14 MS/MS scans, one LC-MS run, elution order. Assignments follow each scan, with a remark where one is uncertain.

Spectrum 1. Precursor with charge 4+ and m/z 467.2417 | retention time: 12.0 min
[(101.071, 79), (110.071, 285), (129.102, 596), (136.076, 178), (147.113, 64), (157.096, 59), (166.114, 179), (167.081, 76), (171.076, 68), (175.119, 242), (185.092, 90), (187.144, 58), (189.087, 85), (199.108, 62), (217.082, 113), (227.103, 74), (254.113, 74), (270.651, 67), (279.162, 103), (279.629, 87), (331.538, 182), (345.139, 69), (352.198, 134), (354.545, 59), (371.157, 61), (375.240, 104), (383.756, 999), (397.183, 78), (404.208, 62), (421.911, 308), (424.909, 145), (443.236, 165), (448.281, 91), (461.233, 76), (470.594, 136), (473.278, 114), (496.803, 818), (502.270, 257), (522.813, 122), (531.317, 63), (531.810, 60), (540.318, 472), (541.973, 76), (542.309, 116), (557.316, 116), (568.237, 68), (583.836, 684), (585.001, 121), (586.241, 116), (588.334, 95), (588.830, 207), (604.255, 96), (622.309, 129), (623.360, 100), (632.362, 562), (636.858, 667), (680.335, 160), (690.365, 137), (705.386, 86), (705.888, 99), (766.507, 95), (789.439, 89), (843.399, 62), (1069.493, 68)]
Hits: no confident match

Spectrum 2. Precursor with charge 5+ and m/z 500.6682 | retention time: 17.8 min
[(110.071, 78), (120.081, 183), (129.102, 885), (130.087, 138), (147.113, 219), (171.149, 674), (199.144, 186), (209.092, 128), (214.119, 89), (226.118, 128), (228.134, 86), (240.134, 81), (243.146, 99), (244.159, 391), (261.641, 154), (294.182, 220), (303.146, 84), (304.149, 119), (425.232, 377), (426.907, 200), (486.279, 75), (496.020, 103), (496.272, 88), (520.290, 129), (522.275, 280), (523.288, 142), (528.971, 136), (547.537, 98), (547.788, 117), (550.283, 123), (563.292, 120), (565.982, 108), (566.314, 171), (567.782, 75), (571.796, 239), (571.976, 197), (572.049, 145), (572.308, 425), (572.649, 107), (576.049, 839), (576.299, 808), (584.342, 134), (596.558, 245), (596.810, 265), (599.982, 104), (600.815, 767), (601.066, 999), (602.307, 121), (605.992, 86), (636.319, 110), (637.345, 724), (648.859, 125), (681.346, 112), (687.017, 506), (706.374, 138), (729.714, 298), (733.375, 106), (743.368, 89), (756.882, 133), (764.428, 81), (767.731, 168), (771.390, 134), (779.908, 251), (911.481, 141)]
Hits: no peptide assigned

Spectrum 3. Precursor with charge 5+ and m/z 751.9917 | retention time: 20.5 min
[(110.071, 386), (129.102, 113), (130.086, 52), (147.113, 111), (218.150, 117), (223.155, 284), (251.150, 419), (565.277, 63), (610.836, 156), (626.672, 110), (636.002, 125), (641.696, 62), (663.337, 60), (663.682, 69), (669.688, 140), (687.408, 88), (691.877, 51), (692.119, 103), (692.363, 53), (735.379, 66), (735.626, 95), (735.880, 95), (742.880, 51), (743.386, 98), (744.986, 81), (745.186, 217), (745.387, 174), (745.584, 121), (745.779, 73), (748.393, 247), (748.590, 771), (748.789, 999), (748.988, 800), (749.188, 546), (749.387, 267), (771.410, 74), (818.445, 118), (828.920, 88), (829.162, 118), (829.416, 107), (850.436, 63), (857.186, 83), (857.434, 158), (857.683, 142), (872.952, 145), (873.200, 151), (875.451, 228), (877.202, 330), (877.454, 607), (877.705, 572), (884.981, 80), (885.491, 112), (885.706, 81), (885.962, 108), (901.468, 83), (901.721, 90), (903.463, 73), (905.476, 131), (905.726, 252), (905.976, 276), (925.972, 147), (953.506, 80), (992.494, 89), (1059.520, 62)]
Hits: no confident match

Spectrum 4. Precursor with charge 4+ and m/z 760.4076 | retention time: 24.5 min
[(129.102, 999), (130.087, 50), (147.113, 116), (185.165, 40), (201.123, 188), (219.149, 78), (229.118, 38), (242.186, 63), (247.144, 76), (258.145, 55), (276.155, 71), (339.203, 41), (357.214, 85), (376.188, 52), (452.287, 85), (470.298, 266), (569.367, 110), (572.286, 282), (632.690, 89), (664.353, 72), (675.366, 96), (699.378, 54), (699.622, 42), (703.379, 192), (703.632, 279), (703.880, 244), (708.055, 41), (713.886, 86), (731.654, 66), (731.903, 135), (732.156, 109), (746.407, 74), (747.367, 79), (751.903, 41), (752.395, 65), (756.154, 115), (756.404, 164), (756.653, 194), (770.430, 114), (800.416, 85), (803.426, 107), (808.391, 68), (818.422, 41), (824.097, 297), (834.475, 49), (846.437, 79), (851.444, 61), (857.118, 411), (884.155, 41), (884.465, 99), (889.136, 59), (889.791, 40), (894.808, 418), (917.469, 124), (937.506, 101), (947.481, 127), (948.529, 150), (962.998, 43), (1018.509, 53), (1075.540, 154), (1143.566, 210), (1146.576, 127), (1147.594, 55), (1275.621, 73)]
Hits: none found
A peptide near this m/z would explain some peaks: VFEAGATVDENTLR, charge 2, m/z 761.38; its peaks: b2 247.144, b3 376.188, y6 747.367, y7 846.437, y8 947.481, y9 1018.509, y10 1075.540, y11 1146.576, y12 1275.621

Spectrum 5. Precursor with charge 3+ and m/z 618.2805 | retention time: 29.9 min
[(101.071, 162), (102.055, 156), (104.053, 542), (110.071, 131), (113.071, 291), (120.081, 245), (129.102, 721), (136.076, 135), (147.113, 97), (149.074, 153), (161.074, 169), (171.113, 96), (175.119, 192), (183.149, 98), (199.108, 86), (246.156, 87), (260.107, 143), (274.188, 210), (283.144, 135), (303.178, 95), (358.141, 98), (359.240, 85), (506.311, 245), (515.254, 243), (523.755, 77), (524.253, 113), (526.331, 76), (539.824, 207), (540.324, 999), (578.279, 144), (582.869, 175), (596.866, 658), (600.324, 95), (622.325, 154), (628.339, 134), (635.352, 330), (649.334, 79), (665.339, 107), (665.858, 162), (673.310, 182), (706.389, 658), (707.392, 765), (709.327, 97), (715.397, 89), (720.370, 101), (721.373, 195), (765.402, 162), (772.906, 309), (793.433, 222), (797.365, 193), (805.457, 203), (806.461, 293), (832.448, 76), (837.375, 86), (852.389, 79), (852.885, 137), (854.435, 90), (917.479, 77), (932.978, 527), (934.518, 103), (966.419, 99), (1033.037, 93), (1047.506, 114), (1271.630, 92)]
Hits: not identified
A peptide near this m/z would explain some peaks: GMKEKDVEQVAEFIAR, charge 3, m/z 617.32; its peaks: y1 175.119, y2 246.156, y3 359.240, y4 506.311, y5 635.352, y6 706.389, y7 805.457

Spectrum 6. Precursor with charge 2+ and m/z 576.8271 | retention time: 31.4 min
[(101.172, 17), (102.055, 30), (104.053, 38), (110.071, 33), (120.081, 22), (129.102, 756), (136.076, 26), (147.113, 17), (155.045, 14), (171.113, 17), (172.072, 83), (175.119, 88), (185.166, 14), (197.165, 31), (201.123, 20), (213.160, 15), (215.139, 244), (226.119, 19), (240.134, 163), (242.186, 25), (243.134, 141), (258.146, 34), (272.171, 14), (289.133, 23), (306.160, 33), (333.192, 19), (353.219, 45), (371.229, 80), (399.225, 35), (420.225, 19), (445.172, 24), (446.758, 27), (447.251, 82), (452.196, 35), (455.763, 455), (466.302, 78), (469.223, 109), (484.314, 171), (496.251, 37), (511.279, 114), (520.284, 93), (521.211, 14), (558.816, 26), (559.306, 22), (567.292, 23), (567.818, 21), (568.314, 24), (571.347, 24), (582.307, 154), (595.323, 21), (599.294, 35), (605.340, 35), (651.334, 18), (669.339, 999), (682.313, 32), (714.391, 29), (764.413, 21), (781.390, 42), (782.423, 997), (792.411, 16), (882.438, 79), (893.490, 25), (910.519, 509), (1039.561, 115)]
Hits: no peptide assigned

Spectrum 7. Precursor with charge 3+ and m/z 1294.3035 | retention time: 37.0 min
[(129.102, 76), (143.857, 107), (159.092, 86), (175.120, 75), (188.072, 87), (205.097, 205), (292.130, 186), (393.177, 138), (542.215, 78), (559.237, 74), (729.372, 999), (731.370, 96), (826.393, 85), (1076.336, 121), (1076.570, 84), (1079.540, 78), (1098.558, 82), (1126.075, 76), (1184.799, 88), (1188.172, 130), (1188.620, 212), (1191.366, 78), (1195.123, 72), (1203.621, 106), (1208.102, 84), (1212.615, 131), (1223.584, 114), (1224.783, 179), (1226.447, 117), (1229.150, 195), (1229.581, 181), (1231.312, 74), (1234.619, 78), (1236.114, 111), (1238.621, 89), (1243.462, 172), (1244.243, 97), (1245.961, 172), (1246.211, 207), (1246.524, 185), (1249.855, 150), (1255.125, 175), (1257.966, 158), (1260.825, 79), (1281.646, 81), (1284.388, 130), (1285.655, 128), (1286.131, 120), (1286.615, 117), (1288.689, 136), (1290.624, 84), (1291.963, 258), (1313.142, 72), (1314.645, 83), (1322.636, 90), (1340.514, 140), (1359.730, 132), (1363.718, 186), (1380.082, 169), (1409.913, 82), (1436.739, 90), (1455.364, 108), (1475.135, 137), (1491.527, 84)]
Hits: unidentified

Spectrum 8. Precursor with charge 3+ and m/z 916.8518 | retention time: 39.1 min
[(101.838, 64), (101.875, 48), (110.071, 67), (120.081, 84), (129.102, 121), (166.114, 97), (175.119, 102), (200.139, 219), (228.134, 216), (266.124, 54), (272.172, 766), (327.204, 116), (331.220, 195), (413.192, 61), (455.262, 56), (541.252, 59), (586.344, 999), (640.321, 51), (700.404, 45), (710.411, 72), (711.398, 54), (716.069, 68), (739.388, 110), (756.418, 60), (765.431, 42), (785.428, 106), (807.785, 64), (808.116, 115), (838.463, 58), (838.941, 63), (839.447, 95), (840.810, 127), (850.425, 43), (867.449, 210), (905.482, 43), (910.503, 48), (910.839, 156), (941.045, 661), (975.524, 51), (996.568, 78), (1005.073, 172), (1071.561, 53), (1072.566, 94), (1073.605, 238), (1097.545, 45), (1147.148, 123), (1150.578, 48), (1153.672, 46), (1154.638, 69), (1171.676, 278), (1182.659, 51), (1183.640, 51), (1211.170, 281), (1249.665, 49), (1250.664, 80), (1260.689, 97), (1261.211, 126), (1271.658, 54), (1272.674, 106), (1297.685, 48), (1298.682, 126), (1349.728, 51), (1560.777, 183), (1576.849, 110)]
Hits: none found

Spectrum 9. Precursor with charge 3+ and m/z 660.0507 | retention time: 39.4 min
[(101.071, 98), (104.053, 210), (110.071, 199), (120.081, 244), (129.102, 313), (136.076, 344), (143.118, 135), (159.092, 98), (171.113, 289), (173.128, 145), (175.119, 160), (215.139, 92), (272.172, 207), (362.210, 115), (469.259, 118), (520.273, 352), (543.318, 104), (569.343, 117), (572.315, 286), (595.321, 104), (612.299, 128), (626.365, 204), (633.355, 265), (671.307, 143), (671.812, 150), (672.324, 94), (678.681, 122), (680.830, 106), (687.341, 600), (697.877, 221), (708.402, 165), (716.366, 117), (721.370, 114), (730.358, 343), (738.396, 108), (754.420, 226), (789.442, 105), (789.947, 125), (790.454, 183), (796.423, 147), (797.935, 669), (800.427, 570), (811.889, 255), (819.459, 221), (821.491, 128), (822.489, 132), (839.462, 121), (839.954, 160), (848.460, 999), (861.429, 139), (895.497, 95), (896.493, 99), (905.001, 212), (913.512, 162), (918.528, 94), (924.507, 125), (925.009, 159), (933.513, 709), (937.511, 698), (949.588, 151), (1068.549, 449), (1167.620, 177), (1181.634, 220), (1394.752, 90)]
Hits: unidentified

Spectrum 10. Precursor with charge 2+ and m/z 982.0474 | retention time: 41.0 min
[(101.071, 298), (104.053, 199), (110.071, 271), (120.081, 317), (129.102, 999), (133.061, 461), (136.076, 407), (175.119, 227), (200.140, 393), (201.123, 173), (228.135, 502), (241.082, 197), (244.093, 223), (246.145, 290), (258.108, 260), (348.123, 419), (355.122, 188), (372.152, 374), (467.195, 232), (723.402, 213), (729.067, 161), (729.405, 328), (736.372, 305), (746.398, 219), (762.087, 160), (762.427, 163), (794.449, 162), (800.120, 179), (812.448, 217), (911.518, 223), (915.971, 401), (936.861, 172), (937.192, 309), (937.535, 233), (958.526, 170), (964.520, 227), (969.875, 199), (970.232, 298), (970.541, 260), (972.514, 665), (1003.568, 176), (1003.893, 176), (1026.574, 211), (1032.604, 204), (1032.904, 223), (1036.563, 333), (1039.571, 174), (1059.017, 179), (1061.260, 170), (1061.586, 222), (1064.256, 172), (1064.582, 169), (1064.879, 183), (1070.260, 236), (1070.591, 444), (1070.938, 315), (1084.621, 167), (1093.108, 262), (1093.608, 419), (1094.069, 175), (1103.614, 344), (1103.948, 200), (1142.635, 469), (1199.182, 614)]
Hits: no reliable match

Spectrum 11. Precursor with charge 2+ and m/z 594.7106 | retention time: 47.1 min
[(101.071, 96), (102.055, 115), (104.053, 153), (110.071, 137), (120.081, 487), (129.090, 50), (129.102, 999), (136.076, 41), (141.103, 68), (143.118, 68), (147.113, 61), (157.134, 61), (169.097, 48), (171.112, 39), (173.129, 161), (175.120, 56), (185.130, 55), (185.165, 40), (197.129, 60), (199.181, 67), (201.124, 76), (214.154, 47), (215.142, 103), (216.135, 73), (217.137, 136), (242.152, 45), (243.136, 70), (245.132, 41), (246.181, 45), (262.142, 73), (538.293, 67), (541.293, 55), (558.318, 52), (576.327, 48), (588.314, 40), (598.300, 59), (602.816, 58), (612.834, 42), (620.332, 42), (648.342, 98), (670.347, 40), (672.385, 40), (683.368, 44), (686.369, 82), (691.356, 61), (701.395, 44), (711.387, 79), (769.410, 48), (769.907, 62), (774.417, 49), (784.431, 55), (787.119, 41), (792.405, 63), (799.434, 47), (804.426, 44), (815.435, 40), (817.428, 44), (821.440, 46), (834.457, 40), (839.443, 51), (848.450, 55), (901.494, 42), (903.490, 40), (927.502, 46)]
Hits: no peptide assigned

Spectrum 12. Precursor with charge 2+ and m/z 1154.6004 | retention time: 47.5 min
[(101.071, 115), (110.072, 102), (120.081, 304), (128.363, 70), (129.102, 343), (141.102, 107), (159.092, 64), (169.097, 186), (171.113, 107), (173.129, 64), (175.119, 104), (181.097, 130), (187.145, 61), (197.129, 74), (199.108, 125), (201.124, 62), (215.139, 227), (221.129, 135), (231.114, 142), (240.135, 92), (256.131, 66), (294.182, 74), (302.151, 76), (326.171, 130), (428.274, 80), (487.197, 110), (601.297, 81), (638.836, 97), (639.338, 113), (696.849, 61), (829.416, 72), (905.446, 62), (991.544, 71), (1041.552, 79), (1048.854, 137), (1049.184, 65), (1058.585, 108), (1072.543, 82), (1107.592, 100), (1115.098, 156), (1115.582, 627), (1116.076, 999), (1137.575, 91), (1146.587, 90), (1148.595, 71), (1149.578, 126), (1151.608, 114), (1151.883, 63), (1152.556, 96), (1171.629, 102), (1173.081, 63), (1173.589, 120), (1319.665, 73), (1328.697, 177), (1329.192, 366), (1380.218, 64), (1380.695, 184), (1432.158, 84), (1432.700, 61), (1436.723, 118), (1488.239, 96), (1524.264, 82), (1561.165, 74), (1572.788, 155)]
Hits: none found

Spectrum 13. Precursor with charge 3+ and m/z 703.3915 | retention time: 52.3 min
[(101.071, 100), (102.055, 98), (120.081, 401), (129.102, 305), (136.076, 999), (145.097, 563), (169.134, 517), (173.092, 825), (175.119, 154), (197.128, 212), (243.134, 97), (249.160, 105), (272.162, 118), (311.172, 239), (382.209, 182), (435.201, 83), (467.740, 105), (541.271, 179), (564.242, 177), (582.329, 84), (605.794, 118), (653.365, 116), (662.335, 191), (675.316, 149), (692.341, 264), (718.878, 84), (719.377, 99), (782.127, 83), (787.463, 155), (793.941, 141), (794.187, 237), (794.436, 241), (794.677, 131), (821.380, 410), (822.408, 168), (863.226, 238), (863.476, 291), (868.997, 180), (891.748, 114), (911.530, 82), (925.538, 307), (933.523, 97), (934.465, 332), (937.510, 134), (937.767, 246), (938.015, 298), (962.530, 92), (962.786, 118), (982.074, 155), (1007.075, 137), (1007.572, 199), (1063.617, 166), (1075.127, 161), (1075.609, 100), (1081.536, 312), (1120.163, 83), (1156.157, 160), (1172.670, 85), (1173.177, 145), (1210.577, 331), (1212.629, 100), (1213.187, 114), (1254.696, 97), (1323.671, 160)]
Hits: unidentified

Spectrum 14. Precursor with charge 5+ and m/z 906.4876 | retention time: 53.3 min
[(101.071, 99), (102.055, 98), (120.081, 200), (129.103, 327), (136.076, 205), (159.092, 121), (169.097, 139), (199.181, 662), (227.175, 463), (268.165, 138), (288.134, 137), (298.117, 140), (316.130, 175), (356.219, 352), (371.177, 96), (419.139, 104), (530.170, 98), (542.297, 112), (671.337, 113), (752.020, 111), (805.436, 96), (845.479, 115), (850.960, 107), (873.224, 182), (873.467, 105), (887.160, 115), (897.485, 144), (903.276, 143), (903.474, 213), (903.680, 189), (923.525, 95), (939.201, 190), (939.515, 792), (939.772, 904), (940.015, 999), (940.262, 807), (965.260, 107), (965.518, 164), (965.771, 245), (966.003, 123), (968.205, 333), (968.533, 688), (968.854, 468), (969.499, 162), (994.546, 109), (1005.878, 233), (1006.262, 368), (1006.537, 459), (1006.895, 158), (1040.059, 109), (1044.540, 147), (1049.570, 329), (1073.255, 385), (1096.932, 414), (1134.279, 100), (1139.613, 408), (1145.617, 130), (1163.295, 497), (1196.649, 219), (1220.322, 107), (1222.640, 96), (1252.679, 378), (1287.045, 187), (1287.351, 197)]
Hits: not identified

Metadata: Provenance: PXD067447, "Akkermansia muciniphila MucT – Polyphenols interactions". Taxonomy: Akkermansia muciniphila ATCC BAA-835. Cell pellets lysed by sonication in Tris buffer, proteins reduced, alkylated and trypsin digested; peptides analysed by nanoLC-MS/MS on an nLC1000 with an Orbitrap Exploris 480. Recorded for this sample: strain: MucT (ATCC BAA-835); material: cells; medium: basal medium; treatment: vehicle control; time: 21 h. Cleavage enzyme: trypsin. Acquired on Orbitrap Exploris 480 with HCD.